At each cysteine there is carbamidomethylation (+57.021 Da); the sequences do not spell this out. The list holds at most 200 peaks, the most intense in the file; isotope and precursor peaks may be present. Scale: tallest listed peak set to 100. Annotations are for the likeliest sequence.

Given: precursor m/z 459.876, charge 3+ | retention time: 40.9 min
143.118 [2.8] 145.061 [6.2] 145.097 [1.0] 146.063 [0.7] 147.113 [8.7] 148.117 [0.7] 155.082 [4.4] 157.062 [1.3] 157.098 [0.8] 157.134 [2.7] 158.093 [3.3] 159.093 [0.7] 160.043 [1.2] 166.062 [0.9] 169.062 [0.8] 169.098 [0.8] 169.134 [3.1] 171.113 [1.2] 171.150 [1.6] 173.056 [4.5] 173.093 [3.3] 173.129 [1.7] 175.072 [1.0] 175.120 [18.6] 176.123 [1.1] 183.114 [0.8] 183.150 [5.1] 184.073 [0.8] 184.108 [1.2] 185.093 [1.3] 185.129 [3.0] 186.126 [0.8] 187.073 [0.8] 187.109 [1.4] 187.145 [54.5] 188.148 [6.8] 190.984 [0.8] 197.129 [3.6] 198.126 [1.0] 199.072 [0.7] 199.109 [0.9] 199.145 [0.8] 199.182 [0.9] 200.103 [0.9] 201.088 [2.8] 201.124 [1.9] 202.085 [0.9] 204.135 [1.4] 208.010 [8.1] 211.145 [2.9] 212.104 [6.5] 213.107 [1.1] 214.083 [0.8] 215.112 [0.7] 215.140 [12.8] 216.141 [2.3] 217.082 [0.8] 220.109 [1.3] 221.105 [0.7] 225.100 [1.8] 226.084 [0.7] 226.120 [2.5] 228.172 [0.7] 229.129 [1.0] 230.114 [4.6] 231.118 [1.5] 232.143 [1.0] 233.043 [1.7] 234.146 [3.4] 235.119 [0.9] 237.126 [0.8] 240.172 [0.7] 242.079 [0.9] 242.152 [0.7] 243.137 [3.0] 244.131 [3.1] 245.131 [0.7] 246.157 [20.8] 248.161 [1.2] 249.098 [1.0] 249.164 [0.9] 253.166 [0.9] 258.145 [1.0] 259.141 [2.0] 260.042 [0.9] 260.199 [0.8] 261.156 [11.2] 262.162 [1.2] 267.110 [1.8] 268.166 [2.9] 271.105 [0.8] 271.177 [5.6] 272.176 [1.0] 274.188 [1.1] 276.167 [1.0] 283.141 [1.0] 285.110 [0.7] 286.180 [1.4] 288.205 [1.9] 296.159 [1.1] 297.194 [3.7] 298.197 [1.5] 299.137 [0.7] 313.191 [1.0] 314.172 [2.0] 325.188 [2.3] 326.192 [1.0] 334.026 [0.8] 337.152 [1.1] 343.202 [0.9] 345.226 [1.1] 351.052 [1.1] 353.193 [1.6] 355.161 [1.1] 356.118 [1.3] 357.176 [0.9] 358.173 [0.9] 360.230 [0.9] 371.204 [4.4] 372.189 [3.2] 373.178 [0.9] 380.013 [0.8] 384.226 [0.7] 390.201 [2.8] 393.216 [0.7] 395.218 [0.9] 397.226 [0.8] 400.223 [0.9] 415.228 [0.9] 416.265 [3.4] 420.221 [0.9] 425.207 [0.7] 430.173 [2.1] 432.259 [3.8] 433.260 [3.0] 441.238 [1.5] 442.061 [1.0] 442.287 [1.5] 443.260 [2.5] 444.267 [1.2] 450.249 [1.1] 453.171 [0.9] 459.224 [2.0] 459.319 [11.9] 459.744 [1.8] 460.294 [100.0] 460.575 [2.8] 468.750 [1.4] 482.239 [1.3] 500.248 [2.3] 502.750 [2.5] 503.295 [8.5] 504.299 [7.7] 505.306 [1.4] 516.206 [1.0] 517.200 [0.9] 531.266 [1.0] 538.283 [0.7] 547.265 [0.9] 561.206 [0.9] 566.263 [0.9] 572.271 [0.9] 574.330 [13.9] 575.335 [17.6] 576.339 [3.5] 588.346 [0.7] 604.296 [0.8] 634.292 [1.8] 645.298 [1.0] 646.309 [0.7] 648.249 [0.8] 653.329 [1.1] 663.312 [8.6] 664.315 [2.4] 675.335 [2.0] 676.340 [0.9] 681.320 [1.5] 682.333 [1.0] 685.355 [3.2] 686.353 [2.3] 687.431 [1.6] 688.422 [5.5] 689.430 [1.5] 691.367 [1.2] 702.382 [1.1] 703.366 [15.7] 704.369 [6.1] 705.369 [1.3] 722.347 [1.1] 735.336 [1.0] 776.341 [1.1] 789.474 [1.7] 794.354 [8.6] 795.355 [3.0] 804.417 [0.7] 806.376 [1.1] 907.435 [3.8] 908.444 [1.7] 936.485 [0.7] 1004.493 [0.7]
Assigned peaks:
147.11,y1
234.15,y2
371.20,y3
500.25,y4
663.31,y5
794.35,y6
907.44,y7
1004.49,y8
502.75,y8^2
173.06,b2
353.19,y3-H2O
482.24,y4-H2O
645.30,y5-H2O
776.34,y6-H2O
242.08,b3-H2O
356.12,b5-H2O
453.17,b6-H2O
566.26,b7-H2O
145.06,a2
146.06,a2 isotope
148.12,y1 isotope
664.32,y5 isotope
795.36,y6 isotope
908.44,y7 isotope
Best hit: GDSGGPLMYEHSK - 90%
Elemental formula: C58H88N16O21S
Calculated monoisotopic mass: 1376.6031 Da
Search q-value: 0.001
Neutral mass: 1376.606 Da
Stretches of unproven order: G1-D2, S3-G5

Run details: Sample organism: Bombyx mori. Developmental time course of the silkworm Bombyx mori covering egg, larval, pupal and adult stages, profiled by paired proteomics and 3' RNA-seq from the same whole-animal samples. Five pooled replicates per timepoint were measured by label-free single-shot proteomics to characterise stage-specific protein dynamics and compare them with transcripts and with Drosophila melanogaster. Sample conditions: material: whole animal; time: pupa, day 3 post-pupation; stage: pupa. Enzyme used for proteolysis: trypsin. Acquired on Orbitrap Exploris 480 with HCD.